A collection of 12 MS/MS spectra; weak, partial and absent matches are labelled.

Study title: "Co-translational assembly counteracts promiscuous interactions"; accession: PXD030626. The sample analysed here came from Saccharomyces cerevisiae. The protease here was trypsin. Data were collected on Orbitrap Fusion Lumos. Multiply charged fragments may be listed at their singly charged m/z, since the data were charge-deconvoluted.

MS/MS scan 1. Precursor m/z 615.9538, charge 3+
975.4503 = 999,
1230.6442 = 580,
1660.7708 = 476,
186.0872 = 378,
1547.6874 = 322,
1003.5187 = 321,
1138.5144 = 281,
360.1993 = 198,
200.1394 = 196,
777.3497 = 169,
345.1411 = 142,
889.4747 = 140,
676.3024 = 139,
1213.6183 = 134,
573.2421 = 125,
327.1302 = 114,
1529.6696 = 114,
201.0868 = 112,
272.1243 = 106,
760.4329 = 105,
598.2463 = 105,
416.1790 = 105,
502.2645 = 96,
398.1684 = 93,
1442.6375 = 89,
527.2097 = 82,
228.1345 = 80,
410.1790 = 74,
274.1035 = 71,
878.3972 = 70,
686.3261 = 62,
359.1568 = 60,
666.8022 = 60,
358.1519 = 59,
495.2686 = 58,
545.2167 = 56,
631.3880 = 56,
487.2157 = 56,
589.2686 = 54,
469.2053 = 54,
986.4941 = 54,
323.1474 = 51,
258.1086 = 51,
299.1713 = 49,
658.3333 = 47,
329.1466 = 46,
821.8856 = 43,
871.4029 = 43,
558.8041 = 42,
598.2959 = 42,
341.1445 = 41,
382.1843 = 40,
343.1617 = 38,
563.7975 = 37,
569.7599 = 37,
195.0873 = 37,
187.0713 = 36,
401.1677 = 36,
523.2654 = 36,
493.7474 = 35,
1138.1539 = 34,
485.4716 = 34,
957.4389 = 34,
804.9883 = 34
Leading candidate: GQLSQGHYPTTSNDGQR, probability 99%
Modifications: none
Theoretical neutral mass: 1844.8402 Da
Marked peaks:
* 360.1993 = y3
* 589.2686 = y5
* 676.3024 = y6
* 777.3497 = y7
* 878.3972 = y8
* 975.4503 = y9
* 1138.5144 = y10
* 569.7599 = y10²⁺
* 666.8022 = y12²⁺
* 1547.6874 = y14
* 1660.7708 = y15
* 186.0872 = b2
* 299.1713 = b3
* 871.4029 = b8
* 957.4389 = y9-H2O
* 1442.6375 = y13-H2O
* 1529.6696 = y14-H2O
* 821.8856 = y15-H2O²⁺
* 195.0873 = GH internal
* 323.1474 = QGH internal
* 358.1519 = GHY internal
* 410.1790 = SQGH internal

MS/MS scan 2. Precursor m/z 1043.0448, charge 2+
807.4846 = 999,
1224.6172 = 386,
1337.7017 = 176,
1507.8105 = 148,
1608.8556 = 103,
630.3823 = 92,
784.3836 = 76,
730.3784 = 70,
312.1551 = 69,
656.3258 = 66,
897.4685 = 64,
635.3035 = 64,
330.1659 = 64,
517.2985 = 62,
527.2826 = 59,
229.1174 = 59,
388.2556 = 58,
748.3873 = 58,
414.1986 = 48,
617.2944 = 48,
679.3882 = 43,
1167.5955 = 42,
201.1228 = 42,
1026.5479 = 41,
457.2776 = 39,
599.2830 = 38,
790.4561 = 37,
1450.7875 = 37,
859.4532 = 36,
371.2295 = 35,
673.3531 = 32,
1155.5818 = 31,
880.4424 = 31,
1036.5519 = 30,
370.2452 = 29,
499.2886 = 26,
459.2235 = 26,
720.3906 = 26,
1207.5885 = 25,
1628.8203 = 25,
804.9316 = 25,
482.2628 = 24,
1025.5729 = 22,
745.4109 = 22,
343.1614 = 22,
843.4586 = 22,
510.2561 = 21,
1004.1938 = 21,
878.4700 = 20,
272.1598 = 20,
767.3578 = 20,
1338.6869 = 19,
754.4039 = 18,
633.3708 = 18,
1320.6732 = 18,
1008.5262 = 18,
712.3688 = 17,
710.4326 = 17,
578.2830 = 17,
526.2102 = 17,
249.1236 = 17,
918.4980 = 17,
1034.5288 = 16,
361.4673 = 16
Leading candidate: DLTFTGLIGMNDPPRPNVK, probability 99%
Modifications: none
Theoretical neutral mass: 2084.0725 Da
Marked peaks:
* 457.2776 = y4
* 710.4326 = y6
* 807.4846 = y7
* 1036.5519 = y9
* 1167.5955 = y10
* 1224.6172 = y11
* 1337.7017 = y12
* 1450.7875 = y13
* 1507.8105 = y14
* 754.4039 = y14²⁺
* 1608.8556 = y15
* 804.9316 = y15²⁺
* 878.4700 = y16²⁺
* 229.1174 = b2
* 330.1659 = b3
* 578.2830 = b5
* 635.3035 = b6
* 748.3873 = b7
* 918.4980 = b9
* 1628.8203 = b15
* 790.4561 = y7-NH3
* 1207.5885 = y11-NH3
* 1320.6732 = y12-NH3
* 312.1551 = b3-H2O
* 459.2235 = b4-H2O
* 617.2944 = b6-H2O
* 730.3784 = b7-H2O
* 843.4586 = b8-H2O
* 201.1228 = a2
* 720.3906 = a7
* 1034.5288 = precursor-NH3²⁺
* 249.1236 = TF internal
* 272.1598 = TGL internal

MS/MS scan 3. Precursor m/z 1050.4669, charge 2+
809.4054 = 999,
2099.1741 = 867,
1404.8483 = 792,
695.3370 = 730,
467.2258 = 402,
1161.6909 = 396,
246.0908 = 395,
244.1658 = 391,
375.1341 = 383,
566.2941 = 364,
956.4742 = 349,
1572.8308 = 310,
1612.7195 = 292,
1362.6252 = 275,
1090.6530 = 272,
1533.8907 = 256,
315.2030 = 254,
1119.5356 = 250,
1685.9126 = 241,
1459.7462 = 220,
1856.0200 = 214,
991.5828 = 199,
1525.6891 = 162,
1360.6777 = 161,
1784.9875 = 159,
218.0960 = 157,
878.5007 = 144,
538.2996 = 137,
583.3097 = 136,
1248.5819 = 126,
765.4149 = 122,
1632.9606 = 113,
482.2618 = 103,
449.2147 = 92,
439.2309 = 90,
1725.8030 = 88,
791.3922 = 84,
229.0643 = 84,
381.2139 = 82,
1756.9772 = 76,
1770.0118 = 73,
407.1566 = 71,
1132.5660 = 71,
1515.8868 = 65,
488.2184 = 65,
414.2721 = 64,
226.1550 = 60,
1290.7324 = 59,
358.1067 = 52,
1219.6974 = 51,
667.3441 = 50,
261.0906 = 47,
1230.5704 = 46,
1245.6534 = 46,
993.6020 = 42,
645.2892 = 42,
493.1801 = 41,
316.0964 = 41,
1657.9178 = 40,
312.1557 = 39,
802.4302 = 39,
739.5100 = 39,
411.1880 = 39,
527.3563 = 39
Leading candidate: NMELSYNEYFPETTSFK, probability 99%
Modifications: none
Theoretical neutral mass: 2098.9194 Da
Marked peaks:
* 381.2139 = y3
* 482.2618 = y4
* 583.3097 = y5
* 809.4054 = y7
* 956.4742 = y8
* 1119.5356 = y9
* 1248.5819 = y10
* 1362.6252 = y11
* 1525.6891 = y12
* 1612.7195 = y13
* 1725.8030 = y14
* 246.0908 = b2
* 375.1341 = b3
* 488.2184 = b4
* 791.3922 = y7-H2O
* 1230.5704 = y10-H2O
* 229.0643 = b2-NH3
* 358.1067 = b3-NH3
* 218.0960 = a2
* 407.1566 = YNE internal

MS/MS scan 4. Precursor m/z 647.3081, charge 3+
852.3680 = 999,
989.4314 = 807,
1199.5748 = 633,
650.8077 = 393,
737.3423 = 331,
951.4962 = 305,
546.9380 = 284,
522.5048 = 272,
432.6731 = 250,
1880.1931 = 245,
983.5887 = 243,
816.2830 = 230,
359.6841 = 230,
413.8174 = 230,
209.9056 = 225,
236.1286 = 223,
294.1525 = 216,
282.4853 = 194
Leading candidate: NTSHSITPIHDESTSASR, probability 90%
Modifications: none
Theoretical neutral mass: 1938.9031 Da
Marked peaks:
* 737.3423 = y7
* 852.3680 = y8
* 989.4314 = y9
* 1199.5748 = y11
* 650.8077 = y12²⁺
* 951.4962 = b9

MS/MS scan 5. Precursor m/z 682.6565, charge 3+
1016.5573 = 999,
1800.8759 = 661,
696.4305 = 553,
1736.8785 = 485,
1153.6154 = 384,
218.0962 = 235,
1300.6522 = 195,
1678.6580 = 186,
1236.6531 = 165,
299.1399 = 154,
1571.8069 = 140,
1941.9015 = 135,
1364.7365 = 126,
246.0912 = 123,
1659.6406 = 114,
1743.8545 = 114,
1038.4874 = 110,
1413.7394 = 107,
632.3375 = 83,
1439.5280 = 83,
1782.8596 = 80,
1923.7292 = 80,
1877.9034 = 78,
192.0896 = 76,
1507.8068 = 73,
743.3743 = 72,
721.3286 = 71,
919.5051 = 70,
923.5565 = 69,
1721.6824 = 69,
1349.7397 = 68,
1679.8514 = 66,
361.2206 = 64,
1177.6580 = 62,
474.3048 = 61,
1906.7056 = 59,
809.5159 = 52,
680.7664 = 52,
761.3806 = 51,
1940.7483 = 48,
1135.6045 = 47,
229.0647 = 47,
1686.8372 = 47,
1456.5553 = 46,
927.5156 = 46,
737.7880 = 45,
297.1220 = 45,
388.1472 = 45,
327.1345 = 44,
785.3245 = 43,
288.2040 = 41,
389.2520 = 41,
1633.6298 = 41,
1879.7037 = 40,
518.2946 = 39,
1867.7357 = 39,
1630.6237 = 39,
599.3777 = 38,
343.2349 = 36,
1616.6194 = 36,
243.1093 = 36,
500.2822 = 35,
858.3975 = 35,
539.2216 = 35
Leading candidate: NMGGDSAIM[Oxidation]HPSQMVISVR, probability 99%
Modifications: oxidation on M9
Theoretical neutral mass: 2044.9493 Da
Marked peaks:
* 361.2206 = y3
* 474.3048 = y4
* 919.5051 = y8
* 1016.5573 = y9
* 1153.6154 = y10
* 1300.6522 = y11
* 1413.7394 = y12
* 1571.8069 = y14
* 1686.8372 = y15
* 1743.8545 = y16
* 1800.8759 = y17
* 246.0912 = b2
* 1135.6045 = y10-H2O
* 1236.6531 = y11-CH4SO
* 1349.7397 = y12-CH4SO
* 1507.8068 = y14-CH4SO
* 1679.8514 = y16-CH4SO
* 1736.8785 = y17-CH4SO
* 1782.8596 = y17-H2O
* 229.0647 = b2-NH3
* 1456.5553 = b14-NH3
* 218.0962 = a2

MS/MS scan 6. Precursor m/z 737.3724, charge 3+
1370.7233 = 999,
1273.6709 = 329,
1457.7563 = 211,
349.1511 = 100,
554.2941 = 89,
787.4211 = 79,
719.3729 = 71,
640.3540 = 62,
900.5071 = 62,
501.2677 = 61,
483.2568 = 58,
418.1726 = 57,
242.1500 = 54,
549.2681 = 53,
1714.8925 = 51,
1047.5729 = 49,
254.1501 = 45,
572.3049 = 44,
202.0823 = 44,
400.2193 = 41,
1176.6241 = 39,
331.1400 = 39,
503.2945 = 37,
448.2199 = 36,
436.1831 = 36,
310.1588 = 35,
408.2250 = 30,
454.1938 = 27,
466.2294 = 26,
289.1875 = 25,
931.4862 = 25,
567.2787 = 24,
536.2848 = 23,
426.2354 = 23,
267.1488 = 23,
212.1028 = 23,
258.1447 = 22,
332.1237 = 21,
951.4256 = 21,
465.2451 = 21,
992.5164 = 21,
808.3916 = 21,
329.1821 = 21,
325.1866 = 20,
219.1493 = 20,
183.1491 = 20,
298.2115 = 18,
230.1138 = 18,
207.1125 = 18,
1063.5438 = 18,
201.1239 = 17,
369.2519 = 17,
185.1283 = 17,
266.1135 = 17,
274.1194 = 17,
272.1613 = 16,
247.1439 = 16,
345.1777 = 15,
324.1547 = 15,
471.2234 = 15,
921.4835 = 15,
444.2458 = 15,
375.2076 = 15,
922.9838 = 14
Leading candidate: NSFFSGLSPPEFLFHAISGR, probability 99%
Modifications: none
Theoretical neutral mass: 2209.0956 Da
Marked peaks:
* 503.2945 = y5
* 640.3540 = y6
* 787.4211 = y7
* 900.5071 = y8
* 1047.5729 = y9
* 1176.6241 = y10
* 1273.6709 = y11
* 1370.7233 = y12
* 1457.7563 = y13
* 1714.8925 = y16
* 931.4862 = y17²⁺
* 202.0823 = b2
* 349.1511 = b3
* 331.1400 = b3-H2O
* 332.1237 = b3-NH3
* 185.1283 = AI internal
* 201.1239 = LS internal
* 254.1501 = AIS-H2O internal
* 258.1447 = SGL internal
* 272.1613 = AIS internal
* 324.1547 = PPE internal
* 329.1821 = AISG internal
* 345.1777 = SGLS internal
* 471.2234 = PPEF internal

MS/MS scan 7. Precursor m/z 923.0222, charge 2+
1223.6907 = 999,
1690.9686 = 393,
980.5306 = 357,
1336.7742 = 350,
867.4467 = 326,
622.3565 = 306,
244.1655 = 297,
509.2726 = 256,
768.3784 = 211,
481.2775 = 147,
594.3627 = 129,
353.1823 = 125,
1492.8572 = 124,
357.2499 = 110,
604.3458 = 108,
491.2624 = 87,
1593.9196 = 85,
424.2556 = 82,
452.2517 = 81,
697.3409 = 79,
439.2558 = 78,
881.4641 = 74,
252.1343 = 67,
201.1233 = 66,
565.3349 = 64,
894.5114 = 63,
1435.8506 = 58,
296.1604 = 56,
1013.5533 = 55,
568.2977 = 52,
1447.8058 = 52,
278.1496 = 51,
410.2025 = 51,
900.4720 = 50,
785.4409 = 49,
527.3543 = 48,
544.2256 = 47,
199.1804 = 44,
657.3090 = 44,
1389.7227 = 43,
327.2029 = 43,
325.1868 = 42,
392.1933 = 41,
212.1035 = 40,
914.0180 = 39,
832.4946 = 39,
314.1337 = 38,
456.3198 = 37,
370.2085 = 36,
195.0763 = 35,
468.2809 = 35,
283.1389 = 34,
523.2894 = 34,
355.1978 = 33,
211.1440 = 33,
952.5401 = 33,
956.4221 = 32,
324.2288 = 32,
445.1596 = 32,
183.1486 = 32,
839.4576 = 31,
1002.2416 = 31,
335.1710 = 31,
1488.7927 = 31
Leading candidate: GPPTGVLPLLDEEAVLPK, probability 99%
Modifications: none
Theoretical neutral mass: 1844.0295 Da
Marked peaks:
* 244.1655 = y2
* 357.2499 = y3
* 456.3198 = y4
* 527.3543 = y5
* 785.4409 = y7
* 900.4720 = y8
* 1013.5533 = y9
* 1223.6907 = y11
* 1336.7742 = y12
* 1435.8506 = y13
* 1492.8572 = y14
* 1593.9196 = y15
* 1690.9686 = y16
* 894.5114 = y17²⁺
* 252.1343 = b3
* 353.1823 = b4
* 410.2025 = b5
* 509.2726 = b6
* 622.3565 = b7
* 832.4946 = b9
* 1389.7227 = b14
* 1488.7927 = b15
* 335.1710 = b4-H2O
* 392.1933 = b5-H2O
* 491.2624 = b6-H2O
* 604.3458 = b7-H2O
* 325.1868 = a4
* 481.2775 = a6
* 594.3627 = a7
* 914.0180 = precursor-H2O²⁺
* 183.1486 = LP-CO internal
* 211.1440 = LP internal
* 278.1496 = PPT-H2O internal
* 296.1604 = PPT internal
* 324.2288 = LPL internal
* 355.1978 = PTGV internal
* 439.2558 = PLLD internal
* 445.1596 = DEEA internal
* 452.2517 = PPTGV internal
* 468.2809 = PTGVL internal
* 565.3349 = PPTGVL internal
* 568.2977 = PLLDE internal
* 697.3409 = PLLDEE internal

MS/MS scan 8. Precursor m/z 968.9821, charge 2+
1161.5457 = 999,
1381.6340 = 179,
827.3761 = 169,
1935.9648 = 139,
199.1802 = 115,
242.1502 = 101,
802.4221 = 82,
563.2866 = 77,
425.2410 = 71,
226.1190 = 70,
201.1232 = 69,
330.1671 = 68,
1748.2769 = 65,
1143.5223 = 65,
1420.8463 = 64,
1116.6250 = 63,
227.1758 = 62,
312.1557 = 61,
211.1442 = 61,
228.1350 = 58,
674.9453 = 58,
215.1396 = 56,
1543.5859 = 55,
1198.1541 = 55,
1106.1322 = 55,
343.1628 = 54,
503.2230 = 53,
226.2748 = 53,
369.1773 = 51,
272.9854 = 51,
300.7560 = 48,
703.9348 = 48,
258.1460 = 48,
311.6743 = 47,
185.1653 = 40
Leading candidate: IIDTLGYPPSWMIDMGK, probability 90%
Modifications: none
Theoretical neutral mass: 1935.9474 Da
Marked peaks:
* 563.2866 = y5
* 1161.5457 = y10
* 1381.6340 = y12
* 227.1758 = b2
* 1143.5223 = y10-H2O
* 425.2410 = b4-H2O
* 199.1802 = a2
* 215.1396 = TL internal
* 312.1557 = IDT-H2O internal
* 330.1671 = IDT internal

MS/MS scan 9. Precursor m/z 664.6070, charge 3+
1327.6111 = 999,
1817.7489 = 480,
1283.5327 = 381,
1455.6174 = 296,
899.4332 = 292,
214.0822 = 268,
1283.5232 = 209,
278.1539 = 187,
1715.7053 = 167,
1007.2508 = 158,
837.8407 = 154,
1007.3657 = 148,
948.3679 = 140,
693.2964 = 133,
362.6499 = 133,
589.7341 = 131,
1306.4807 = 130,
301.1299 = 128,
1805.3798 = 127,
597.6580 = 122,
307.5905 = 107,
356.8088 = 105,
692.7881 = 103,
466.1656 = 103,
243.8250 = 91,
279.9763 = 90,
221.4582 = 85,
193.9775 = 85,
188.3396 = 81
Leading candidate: SSGSSMATPTHSDSHEDMK, probability 90%
Modifications: none
Theoretical neutral mass: 1990.7997 Da
Marked peaks:
* 278.1539 = y2
* 948.3679 = y8
* 1283.5327 = y11
* 692.7881 = y12²⁺
* 1455.6174 = y13
* 1817.7489 = y17
* 214.0822 = b3-H2O

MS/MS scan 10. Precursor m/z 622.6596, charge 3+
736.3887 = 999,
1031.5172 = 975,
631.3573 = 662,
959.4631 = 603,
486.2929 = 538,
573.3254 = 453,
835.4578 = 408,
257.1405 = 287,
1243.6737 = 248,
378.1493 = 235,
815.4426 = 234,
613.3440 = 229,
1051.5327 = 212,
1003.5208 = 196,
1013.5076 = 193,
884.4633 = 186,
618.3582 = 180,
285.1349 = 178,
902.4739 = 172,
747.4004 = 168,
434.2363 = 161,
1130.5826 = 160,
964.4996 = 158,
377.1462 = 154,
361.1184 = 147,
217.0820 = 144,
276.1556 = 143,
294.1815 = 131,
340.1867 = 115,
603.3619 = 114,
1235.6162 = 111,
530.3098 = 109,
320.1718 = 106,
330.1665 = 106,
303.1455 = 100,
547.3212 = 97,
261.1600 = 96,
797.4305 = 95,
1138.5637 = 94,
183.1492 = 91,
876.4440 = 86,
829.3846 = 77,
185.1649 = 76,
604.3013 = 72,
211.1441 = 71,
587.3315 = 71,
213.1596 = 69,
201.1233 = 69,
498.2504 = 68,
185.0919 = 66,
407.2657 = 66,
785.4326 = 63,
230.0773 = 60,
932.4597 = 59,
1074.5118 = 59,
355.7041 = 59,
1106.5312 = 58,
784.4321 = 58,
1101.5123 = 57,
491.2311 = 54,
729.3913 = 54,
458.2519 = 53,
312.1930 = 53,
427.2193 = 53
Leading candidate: YRPLTPSSEVYSPIEK, probability 99%
Modifications: none
Theoretical neutral mass: 1864.9571 Da
Marked peaks:
* 276.1556 = y2
* 486.2929 = y4
* 573.3254 = y5
* 736.3887 = y6
* 835.4578 = y7
* 964.4996 = y8
* 1051.5327 = y9
* 1138.5637 = y10
* 1235.6162 = y11
* 320.1718 = b2
* 530.3098 = b4
* 631.3573 = b5
* 815.4426 = b7
* 902.4739 = b8
* 1031.5172 = b9
* 1130.5826 = b10
* 303.1455 = b2-NH3
* 613.3440 = b5-H2O
* 355.7041 = b6-H2O²⁺
* 797.4305 = b7-H2O
* 884.4633 = b8-H2O
* 1013.5076 = b9-H2O
* 603.3619 = a5
* 1003.5208 = a9
* 183.1492 = PL-CO internal
* 185.0919 = PS internal
* 211.1441 = PL internal
* 217.0820 = SE internal
* 294.1815 = PLT-H2O internal
* 312.1930 = PLT internal
* 340.1867 = PIE internal
* 427.2193 = SPIE internal

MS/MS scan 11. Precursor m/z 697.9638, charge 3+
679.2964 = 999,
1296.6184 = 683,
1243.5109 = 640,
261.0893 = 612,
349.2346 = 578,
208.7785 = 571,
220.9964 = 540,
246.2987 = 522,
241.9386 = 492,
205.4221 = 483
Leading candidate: MEEHM[Oxidation]STLGHDM[Oxidation]SALQDK, probability 45%; else M[Oxidation]EEHMSTLGHDM[Oxidation]SALQDK, probability 10%; else M[Oxidation]EEHM[Oxidation]STLGHDMSALQDK, probability 5%
Marked peaks, assuming the first:
* 261.0893 = b2

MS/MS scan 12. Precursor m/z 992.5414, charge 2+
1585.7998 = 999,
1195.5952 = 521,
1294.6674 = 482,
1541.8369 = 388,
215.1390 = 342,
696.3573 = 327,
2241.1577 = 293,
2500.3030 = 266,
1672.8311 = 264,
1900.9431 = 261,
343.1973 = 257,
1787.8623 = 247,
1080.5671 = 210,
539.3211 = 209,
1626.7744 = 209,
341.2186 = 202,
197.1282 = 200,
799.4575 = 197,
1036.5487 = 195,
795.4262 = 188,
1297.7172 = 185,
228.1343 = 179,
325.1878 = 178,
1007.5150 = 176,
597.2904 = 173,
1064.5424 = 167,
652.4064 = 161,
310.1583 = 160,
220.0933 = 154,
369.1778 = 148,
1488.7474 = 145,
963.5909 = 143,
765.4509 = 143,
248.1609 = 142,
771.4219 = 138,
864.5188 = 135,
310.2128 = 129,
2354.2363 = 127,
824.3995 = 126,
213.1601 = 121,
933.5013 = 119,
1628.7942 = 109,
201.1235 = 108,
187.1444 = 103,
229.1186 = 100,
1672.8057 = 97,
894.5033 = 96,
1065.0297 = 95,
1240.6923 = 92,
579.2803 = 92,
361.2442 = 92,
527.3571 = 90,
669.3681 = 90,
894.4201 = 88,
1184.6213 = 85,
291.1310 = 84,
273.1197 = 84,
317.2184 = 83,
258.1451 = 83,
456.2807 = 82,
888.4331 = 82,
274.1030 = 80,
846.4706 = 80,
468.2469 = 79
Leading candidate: LTLDPFGNYVVQYIITK, probability 99%
Modifications: none
Theoretical neutral mass: 1983.0717 Da
Marked peaks:
* 248.1609 = y2
* 361.2442 = y3
* 765.4509 = y6
* 864.5188 = y7
* 963.5909 = y8
* 1240.6923 = y10
* 1297.7172 = y11
* 1541.8369 = y13
* 771.4219 = y13²⁺
* 215.1390 = b2
* 197.1282 = b2-H2O
* 310.2128 = b3-H2O
* 187.1444 = a2